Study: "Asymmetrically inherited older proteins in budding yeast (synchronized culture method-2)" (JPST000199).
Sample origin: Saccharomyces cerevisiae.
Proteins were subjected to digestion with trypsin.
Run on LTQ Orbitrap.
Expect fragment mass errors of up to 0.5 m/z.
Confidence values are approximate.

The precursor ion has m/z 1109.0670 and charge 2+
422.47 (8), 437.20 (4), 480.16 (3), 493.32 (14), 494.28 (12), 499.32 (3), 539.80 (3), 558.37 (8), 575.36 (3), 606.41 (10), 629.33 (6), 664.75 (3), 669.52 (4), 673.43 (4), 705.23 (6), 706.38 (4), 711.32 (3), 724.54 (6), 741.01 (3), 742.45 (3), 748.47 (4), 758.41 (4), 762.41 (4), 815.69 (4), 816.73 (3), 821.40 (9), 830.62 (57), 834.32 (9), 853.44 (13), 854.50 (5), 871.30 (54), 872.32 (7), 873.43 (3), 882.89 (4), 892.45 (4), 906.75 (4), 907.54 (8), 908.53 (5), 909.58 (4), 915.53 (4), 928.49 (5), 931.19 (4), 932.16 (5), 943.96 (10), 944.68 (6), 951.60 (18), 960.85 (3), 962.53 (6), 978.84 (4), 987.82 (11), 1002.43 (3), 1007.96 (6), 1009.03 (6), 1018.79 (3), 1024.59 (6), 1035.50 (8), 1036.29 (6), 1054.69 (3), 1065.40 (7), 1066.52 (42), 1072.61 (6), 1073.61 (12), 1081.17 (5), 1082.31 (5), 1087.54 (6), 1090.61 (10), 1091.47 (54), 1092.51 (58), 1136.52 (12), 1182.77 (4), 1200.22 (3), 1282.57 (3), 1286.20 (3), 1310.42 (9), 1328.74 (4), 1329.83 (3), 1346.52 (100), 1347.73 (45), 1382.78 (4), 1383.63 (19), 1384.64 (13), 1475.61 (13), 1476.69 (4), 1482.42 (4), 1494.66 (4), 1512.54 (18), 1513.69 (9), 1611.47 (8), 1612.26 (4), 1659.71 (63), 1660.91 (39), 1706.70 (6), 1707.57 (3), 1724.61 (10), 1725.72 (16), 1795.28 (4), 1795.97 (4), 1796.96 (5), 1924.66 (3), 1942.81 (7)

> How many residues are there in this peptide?
It contains 20 residues.

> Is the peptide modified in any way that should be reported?
Nope.

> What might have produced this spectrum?
LELSDPSEPLTQSDVIAFQK
Match confidence: very high, 99%
Lower-ranked matches: -

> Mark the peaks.
493.32: y4 | 606.41: y5 | 705.23: y6 | 821.40: y15-H2O^2+ | 830.62: y15^2+ | 853.44: b8-H2O | 854.50: b8-H2O M+1 | 871.30: b8 | 872.32: b8 M+1 | 907.54: y8 | 908.53: y8 M+1 | 987.82: y18^2+ | 1035.50: y9 | 1136.52: y10 | 1282.57: a12 | 1310.42: b12 | 1346.52: y12 | 1475.61: y13 | 1476.69: y13 M+1 | 1494.66: b14-H2O | 1512.54: b14 | 1513.69: b14 M+1 | 1611.47: b15 | 1659.71: y15 | 1660.91: y15 M+1 | 1706.70: b16-H2O | 1724.61: b16 | 1942.81: b18